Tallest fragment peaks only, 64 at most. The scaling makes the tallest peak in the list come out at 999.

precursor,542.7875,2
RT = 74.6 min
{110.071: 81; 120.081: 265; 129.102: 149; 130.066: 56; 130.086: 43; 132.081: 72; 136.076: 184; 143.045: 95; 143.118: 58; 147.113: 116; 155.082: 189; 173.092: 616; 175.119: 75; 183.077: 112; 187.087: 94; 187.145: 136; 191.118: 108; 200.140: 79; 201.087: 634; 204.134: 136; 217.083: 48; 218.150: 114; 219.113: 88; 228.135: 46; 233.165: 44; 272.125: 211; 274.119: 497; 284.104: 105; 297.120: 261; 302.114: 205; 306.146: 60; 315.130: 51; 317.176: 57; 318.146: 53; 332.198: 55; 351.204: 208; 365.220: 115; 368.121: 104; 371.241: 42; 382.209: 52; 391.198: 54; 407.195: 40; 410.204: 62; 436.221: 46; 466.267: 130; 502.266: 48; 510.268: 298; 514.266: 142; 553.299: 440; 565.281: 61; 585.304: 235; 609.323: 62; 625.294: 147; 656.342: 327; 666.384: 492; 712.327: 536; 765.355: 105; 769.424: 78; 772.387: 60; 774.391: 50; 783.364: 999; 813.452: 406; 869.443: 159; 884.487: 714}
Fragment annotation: 147.113 (y1 +K); 218.150 (y2 +A); 365.220 (y3 +F); 466.267 (y4 +T); 553.299 (y5 +S); 666.384 (y6 +L); 813.452 (y7 +F); 884.487 (y8 +A); 201.087 (b2 +AE); 272.125 (b3 +A); 129.102 (y1-H2O); 130.086 (y1-NH3); 200.140 (y2-H2O); 183.077 (b2-H2O); 514.266 (b5-H2O); 173.092 (a2); 332.198 (internal AFL); 407.195 (internal STFA); 120.081 (immonium F)
Likeliest peptide: AEAFLSTFAK [99%]
Formula: C51H77N11O15
Theoretical neutral mass: 1083.5601 Da
Mass error: +0.4 ppm
Share of listed intensity explained: 43%
Source protein: Enoyl-CoA delta isomerase 1, mitochondrial (g.27778, A0A1B6EQM4)
Residues: 217-226
Order taken from the database: A1-E2
Likely also present: EANLAAYFGK, charge 2, m/z 542.28; its peaks: 204.134 (y2); 315.130 (b3); 351.204 (y3); 585.304 (y5); 656.342 (y6); 769.424 (y7)

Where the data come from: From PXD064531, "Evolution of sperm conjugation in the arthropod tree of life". The sample: organism: Cuerna striata; material: spermatostyles (pooled from several males); extract: SDS-PAGE gel slice, in-gel tryptic digest; fraction: gel slice 2. Proteolytic enzyme: trypsin. Instrument = Orbitrap Fusion Lumos.